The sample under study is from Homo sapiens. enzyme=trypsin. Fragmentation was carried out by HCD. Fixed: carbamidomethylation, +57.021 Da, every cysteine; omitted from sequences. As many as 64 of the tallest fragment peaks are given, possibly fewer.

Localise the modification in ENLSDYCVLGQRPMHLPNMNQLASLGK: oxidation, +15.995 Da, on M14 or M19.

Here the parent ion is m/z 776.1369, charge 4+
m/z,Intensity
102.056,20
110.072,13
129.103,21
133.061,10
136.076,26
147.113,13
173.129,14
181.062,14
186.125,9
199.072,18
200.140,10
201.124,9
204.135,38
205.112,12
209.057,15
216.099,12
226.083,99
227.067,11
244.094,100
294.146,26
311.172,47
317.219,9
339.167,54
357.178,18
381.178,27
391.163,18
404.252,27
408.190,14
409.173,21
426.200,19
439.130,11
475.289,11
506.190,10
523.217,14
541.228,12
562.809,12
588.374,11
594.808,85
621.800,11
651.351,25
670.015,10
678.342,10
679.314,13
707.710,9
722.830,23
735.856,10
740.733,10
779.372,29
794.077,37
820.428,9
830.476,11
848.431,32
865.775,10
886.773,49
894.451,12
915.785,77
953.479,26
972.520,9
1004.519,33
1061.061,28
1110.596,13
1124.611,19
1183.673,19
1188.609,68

Position of the modification: M19. Written out: ENLSDYCVLGQRPMHLPNM[Oxidation]NQLASLGK. Checked against y11²⁺ at 594.808, y12²⁺ at 651.351 and y11 at 1188.609: M19 fits, no fit for M14.

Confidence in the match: 0.99
Peak labels:
mz,ion
102.056,a1
110.072,Imm-H
129.103,y1-H2O
136.076,Imm-Y
147.113,y1
173.129,int. LS-CO
186.125,y2-H2O
201.124,int. LS
204.135,y2
216.099,a2
226.083,b2-H2O
227.067,b2-NH3
244.094,b2
317.219,y3
339.167,b3-H2O
357.178,b3
404.252,y4
426.200,b4-H2O
439.130,int. DYC
475.289,y5
541.228,b5-H2O
562.809,y11-CH4SO²⁺
588.374,y6
594.808,y11²⁺
651.351,y12²⁺
670.015,y18³⁺
707.710,y19³⁺
740.733,y20³⁺
794.077,y21³⁺
830.476,y8
848.431,y22³⁺
886.773,y23³⁺
915.785,y24³⁺
953.479,y25³⁺
972.520,y18-CH4SO²⁺
1004.519,y18²⁺
1061.061,y19²⁺
1110.596,y20²⁺
1124.611,y11-CH4SO
1188.609,y11